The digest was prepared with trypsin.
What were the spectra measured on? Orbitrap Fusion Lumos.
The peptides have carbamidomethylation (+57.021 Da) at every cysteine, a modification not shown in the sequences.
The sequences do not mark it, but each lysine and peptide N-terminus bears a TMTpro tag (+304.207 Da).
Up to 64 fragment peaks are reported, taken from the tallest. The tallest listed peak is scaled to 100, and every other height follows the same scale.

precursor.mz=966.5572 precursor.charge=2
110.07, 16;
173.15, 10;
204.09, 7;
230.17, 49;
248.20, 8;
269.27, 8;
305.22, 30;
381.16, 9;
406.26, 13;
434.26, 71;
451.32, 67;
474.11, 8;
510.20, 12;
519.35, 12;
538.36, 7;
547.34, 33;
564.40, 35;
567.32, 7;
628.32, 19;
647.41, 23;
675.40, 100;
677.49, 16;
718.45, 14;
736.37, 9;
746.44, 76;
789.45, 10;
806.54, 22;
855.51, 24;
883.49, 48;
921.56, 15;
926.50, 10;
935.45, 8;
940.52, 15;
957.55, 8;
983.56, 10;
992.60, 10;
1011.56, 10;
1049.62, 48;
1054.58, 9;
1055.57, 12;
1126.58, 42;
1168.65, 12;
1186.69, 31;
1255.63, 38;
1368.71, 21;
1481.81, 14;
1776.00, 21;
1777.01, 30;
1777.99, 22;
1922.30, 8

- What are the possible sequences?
  1. ELQAHGADELLK, near certain

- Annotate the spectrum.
  451.32 is y(1); 564.40 is y(2); 677.49 is y(3); 806.54 is y(4); 921.56 is y(5); 992.60 is y(6); 1049.62 is y(7); 1186.69 is y(8); 434.26 is b(1); 547.34 is b(2); 675.40 is b(3); 746.44 is b(4); 883.49 is b(5); 940.52 is b(6); 1011.56 is b(7); 1126.58 is b(8); 1255.63 is b(9); 628.32 is b(9)++; 1368.71 is b(10); 1481.81 is b(11); 406.26 is a(1); 519.35 is a(2); 647.41 is a(3); 718.45 is a(4); 855.51 is a(5); 983.56 is a(7); 957.55 is prec-H2O++; 110.07 is imm(H); 305.22 is tag ion

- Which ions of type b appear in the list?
  b1, b2, b3, b4, b5, b6, b7, b8, b9, b10 and b11.

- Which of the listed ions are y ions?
  y1, y2, y3, y4, y5, y6, y7 and y8.

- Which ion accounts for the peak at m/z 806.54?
  m/z 806.54: y(4), the last 4 residues (ELLK), charge 1+.